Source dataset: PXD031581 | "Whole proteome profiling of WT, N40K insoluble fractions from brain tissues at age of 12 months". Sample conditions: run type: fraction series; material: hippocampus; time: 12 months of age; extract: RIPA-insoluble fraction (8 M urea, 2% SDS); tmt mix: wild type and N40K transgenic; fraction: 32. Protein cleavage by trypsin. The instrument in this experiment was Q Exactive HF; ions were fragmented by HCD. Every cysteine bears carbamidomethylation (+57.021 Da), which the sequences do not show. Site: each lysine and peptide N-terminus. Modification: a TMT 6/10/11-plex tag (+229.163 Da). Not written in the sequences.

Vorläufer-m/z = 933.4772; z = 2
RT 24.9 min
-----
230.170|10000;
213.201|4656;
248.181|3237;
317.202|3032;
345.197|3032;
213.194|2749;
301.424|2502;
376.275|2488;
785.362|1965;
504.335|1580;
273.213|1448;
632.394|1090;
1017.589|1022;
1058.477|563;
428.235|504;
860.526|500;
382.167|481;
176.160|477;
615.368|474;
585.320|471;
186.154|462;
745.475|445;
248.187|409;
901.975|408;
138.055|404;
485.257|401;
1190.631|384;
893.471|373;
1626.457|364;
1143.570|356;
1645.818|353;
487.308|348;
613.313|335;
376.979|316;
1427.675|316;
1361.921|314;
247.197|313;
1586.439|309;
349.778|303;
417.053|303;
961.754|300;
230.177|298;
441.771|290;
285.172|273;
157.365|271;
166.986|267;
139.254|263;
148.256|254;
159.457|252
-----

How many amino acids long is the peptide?
13 residues long.

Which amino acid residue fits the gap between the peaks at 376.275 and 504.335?
The step is 128.060; glutamine (Q) has residue mass 128.059 and matches it.

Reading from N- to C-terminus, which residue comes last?
Lysine, i.e. K.

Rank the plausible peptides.
DM(+15.99)GQGDASNLQQK
Reliability: 0.99

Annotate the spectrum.
376.275 (y1), 504.335 (y2), 632.394 (y3), 745.475 (y4), 1017.589 (y7), 345.197 (b1), 487.308 (y2-NH3), 615.368 (y3-NH3), 428.235 (b2-CH4SO), 485.257 (b3-CH4SO), 613.313 (b4-CH4SO), 785.362 (b6-CH4SO), 317.202 (a1), 230.170 (cleaved tag)

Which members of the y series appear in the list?
y1, y2, y3, y4 and y7.

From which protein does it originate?
Large neutral amino acids transporter small subunit 1 (Slc7a5, Q9Z127), residues 223 to 235.